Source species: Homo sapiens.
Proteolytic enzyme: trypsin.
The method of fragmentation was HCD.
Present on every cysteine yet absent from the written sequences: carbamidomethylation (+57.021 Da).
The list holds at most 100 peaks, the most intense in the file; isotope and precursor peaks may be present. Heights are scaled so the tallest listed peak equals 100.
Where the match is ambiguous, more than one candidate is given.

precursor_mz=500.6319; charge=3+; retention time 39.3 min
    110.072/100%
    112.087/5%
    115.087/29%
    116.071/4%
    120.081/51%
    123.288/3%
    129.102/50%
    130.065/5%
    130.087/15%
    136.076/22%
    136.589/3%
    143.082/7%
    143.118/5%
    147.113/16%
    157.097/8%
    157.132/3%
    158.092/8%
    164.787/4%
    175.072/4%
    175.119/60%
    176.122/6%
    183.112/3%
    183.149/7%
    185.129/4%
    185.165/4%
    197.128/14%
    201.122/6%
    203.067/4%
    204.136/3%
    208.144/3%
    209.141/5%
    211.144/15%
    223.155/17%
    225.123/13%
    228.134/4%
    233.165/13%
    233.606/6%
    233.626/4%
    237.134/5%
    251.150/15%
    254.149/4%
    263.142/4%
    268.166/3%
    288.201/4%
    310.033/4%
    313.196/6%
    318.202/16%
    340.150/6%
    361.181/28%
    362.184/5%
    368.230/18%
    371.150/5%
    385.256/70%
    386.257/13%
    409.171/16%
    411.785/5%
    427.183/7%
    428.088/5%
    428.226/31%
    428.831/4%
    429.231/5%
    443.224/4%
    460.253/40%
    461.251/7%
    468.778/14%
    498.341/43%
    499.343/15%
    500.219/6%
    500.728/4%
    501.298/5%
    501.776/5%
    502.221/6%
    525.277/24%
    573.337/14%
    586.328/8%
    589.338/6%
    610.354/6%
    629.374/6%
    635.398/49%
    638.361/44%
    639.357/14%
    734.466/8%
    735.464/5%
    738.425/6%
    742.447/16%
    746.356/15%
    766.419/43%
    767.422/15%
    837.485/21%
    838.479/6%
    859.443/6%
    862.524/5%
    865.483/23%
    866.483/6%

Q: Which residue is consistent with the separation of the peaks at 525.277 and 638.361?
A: It works out to 113.084, which fits leucine or isoleucine (L/I) (residue mass 113.084).

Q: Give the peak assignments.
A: 175.119 y1+ +R, 288.201 y2+ +L, 385.256 y3+ +P, 498.341 y4+ +L, 635.398 y5+ +H, 318.202 y5++, 734.466 y6+ +V, 862.524 y7+ +Q, 157.097 b1+ +(carb)-L, 313.196 b2+ +R, 428.226 b3+ +D, 525.277 b4+ +P, 263.142 b4++, 638.361 b5+ +L, 766.419 b6+ +Q, 865.483 b7+ +V, 158.092 y1-NH3+, 368.230 y3-NH3+, 129.102 a1+, 738.425 a6+, 183.149 int(PL-CO), 209.141 int(VH-CO), 211.144 int(PL), 223.155 int(HL-CO), 228.134 int(QV), 237.134 int(VH), 251.150 int(HL), 110.072 Imm-H, 112.087 Imm-R-NH3, 176.122 y1+ isotope, 386.257 y3+ isotope, 429.231 b3+ isotope, 499.343 y4+ isotope, 735.464 y6+ isotope, 767.422 b6+ isotope, 866.483 b7+ isotope

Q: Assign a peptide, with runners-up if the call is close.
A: (carb)-LRDPLQVHLPLR - 0.99

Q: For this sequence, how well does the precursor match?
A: Calculated m/z 500.6317 implies an error of +0.4 ppm.